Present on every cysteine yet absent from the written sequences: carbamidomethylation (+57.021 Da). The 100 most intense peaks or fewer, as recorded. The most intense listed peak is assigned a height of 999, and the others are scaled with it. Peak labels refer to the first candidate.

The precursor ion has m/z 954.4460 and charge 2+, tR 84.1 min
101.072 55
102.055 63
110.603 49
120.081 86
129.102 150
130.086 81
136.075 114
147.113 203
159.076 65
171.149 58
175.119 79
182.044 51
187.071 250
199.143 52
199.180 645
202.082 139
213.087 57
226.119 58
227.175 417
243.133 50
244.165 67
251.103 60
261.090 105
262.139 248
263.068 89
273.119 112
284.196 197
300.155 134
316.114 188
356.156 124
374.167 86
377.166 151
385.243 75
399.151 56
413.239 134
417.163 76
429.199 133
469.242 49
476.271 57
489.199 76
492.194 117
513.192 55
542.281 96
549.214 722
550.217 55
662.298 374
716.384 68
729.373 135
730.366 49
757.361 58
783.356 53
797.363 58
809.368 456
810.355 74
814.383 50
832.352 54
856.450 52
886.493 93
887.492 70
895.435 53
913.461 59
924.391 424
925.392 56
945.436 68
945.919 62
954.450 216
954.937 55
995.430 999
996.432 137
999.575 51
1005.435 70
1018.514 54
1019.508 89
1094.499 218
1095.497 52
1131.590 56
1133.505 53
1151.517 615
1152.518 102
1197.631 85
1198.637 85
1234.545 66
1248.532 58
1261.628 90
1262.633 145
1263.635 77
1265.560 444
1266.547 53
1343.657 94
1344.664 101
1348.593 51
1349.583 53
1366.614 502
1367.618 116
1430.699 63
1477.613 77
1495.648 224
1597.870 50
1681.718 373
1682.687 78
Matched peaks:
* 147.113 = y1 +K
* 262.139 = y2 +D
* 377.166 = y3 +D
* 492.194 = y4 +D
* 549.214 = y5 +G
* 662.298 = y6 +L
* 809.368 = y7 +F
* 924.391 = y8 +D
* 995.430 = y9 +A
* 1094.499 = y10 +V
* 1151.517 = y11 +G
* 1265.560 = y12 +N
* 1366.614 = y13 +T
* 1495.648 = y14 +E
* 1681.718 = y16 +GE
* 227.175 = b2 +LL
* 284.196 = b3 +G
* 413.239 = b4 +E
* 542.281 = b5 +E
* 913.461 = b9
* 129.102 = y1-H2O
* 130.086 = y1-NH3
* 1133.505 = y11-H2O
* 1248.532 = y12-NH3
* 1348.593 = y13-H2O
* 1349.583 = y13-NH3
* 832.352 = y16-H2O²⁺
* 797.363 = b8-NH3
* 199.180 = a2
* 385.243 = a4
* 945.436 = p-H2O²⁺
* 954.450 = p²⁺
* 159.076 = GE-CO internal
* 187.071 = GE internal
* 273.119 = TNG internal
* 300.155 = LGE internal
* 316.114 = GEE internal
* 417.163 = GEET internal
* 429.199 = LGEE internal
* 102.055 = Imm-E
* 120.081 = Imm-F
* 550.217 = y5 isotope
* 925.392 = y8 isotope
* 996.432 = y9 isotope
* 1095.497 = y10 isotope
* 1152.518 = y11 isotope
* 1367.618 = y13 isotope
Peptide call: LLGEETNGVADFLGDDDK
Confidence: 99%
Calculated mass: 1906.8796 Da; Mass error: -1.1 ppm; Share of listed intensity explained: 73%; Bonds covered: 16 of 17; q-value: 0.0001; Measured neutral mass: 1906.877 Da; Order not fixed by the main ion series: none

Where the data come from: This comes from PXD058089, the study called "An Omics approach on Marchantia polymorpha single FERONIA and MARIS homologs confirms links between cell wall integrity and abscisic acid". Sample organism: Marchantia polymorpha. Sample conditions: run type: fraction series; material: thallus with rhizoids; pooled conditions: Tak-1, Tak-2, Mpfer-1, Mpmri-1; extract: strong cation exchange fractionation; fraction: SCX fraction 5. Enzyme: trypsin. How were the spectra acquired? On Q Exactive Plus, using HCD.